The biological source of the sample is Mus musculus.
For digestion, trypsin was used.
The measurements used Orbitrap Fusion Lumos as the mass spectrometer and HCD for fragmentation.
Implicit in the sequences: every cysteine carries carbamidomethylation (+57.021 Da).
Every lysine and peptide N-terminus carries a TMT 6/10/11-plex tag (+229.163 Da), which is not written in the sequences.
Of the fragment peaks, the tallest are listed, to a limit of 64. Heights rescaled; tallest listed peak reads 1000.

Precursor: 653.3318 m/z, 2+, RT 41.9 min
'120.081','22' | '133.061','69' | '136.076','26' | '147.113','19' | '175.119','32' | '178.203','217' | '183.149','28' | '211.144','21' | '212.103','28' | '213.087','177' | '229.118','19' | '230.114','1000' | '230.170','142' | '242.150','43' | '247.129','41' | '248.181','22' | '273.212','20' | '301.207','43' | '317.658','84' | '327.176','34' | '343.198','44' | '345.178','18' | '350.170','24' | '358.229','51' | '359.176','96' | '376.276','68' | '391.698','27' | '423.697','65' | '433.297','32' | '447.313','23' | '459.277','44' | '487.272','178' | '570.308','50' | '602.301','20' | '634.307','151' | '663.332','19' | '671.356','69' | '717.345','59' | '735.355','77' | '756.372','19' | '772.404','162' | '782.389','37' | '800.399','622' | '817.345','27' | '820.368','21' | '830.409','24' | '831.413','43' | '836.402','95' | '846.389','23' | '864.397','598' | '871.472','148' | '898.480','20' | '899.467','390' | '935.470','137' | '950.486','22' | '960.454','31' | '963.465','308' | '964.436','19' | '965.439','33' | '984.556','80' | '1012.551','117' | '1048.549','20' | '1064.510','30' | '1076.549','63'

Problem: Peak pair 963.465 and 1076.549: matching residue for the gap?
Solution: That is a gap of 113.084, so it matches leucine or isoleucine (L/I) (residue mass 113.084).

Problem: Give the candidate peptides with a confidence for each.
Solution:
* AGEM(ox)TEVLPN: confident

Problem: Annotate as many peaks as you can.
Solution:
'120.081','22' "unknown" | '133.061','69' "y1" | '136.076','26' "unknown" | '147.113','19' "unknown" | '175.119','32' "unknown" | '178.203','217' "unknown" | '183.149','28' "internal LP-CO" | '211.144','21' "internal LP" | '212.103','28' "y2-H2O" | '213.087','177' "y2-NH3" | '229.118','19' "internal EV" | '230.114','1000' "y2" | '230.170','142' "cleaved tag" | '242.150','43' "unknown" | '247.129','41' "unknown" | '248.181','22' "unknown" | '273.212','20' "a1" | '301.207','43' "b1" | '317.658','84' "unknown" | '327.176','34' "unknown" | '343.198','44' "y3" | '345.178','18' "unknown" | '350.170','24' "unknown" | '358.229','51' "b2" | '359.176','96' "unknown" | '376.276','68' "unknown" | '391.698','27' "unknown" | '423.697','65' "unknown" | '433.297','32' "unknown" | '447.313','23' "unknown" | '459.277','44' "a3" | '487.272','178' "b3" | '570.308','50' "b4-CH4SO" | '602.301','20' "unknown" | '634.307','151' "b4" | '663.332','19' "unknown" | '671.356','69' "b5-CH4SO" | '717.345','59' "b5-H2O" | '735.355','77' "b5" | '756.372','19' "unknown" | '772.404','162' "unknown" | '782.389','37' "unknown" | '800.399','622' "b6-CH4SO" | '817.345','27' "unknown" | '820.368','21' "unknown" | '830.409','24' "unknown" | '831.413','43' "unknown" | '836.402','95' "a6" | '846.389','23' "b6-H2O" | '864.397','598' "b6" | '871.472','148' "unknown" | '898.480','20' "unknown" | '899.467','390' "b7-CH4SO" | '935.470','137' "a7" | '950.486','22' "unknown" | '960.454','31' "unknown" | '963.465','308' "b7" | '964.436','19' "unknown" | '965.439','33' "unknown" | '984.556','80' "unknown" | '1012.551','117' "b8-CH4SO" | '1048.549','20' "a8" | '1064.510','30' "unknown" | '1076.549','63' "b8"

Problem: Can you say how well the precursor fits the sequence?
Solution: Compared with the calculated m/z (653.3315), the error amounts to +0.4 ppm.

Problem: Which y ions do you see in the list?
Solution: y1, y2 and y3.

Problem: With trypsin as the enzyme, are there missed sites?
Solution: No missed sites.